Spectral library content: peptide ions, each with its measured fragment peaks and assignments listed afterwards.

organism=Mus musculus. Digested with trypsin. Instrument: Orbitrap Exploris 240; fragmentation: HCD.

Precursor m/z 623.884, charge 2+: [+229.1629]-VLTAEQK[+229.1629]
```text
110.07 = 3
173.05 = 4
173.15 = 5
175.15 = 3
176.16 = 5
186.15 = 4
188.16 = 5
195.07 = 3
229.16 = 3
230.17 = 100 (tag ion)
248.18 = 4
259.07 = 3
273.21 = 3
277.08 = 3
301.20 = 4
301.24 = 26 (a1+)
313.24 = 3
329.23 = 36 (b1+)
330.27 = 3
351.74 = 3
376.27 = 37 (y1+)
414.32 = 4 (a2+)
429.26 = 5
442.32 = 23 (b2+)
473.32 = 3
487.30 = 11 (y2-NH3+)
499.34 = 5
504.33 = 22 (y2+)
505.31 = 9
515.37 = 4 (a3+)
525.35 = 3 (b3-H2O+)
529.31 = 3
543.36 = 18 (b3+)
544.28 = 8
568.39 = 3
586.40 = 3 (a4+)
592.37 = 7
596.39 = 3 (b4-H2O+)
601.31 = 12
614.40 = 13 (b4+)
614.88 = 4 (parent-H2O++)
615.36 = 4 (y3-H2O+)
620.34 = 3
633.37 = 15 (y3+)
644.35 = 7
672.34 = 15
677.36 = 4
704.40 = 18 (y4+)
715.44 = 5 (a5+)
743.38 = 13
743.44 = 21 (b5+)
760.46 = 2
805.45 = 28 (y5+)
843.50 = 3 (a6+)
871.49 = 8 (b6+)
889.51 = 8
918.53 = 35 (y6+)
1017.60 = 9
1071.62 = 4
1074.63 = 3
1088.64 = 26
1089.63 = 34
1091.64 = 21
1092.64 = 21
```
Probability correct: 0.99

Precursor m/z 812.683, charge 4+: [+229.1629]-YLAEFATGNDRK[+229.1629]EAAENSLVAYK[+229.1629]
```text
110.07 = 10
120.08 = 10 (Imm-F)
136.07 = 12 (Imm-Y)
207.11 = 7
228.10 = 7
228.11 = 12
230.16 = 6
230.17 = 54 (tag ion)
365.23 = 8 (a1+)
376.27 = 37 (y1+)
393.23 = 19 (b1+)
506.31 = 15 (b2+)
539.33 = 52 (y2+)
577.35 = 15 (b3+)
610.37 = 100 (y3+)
646.70 = 14
652.01 = 9 (b13+++)
690.37 = 7
706.39 = 22 (b4+)
709.43 = 43 (y4+)
733.05 = 9
742.38 = 8 (b16+++)
742.71 = 15 (b16+++ 13C)
775.05 = 6
780.39 = 8 (b17+++)
780.73 = 31
800.07 = 11
800.41 = 19
801.08 = 11
801.93 = 10
803.74 = 21
808.68 = 14
809.40 = 13 (b18+++)
809.74 = 65
822.52 = 13 (y5+)
832.43 = 9
837.77 = 6
838.10 = 25
847.10 = 10 (b19+++)
847.43 = 22 (b19+++ 13C)
853.45 = 7 (b5+)
858.43 = 6
871.12 = 10
880.12 = 7 (b20+++)
880.45 = 20 (b20+++ 13C)
904.13 = 8
909.55 = 12 (y6+)
924.49 = 9 (b6+)
952.83 = 13
978.01 = 7
1007.19 = 7
1026.53 = 11
1030.87 = 25
1091.52 = 6
1113.57 = 12
1135.54 = 8
1170.59 = 13
1178.58 = 7 (b9-H2O+)
1199.61 = 6
1205.60 = 10
1214.10 = 10
1242.62 = 6
1270.64 = 6
1356.20 = 6
```
Probability correct: 0.99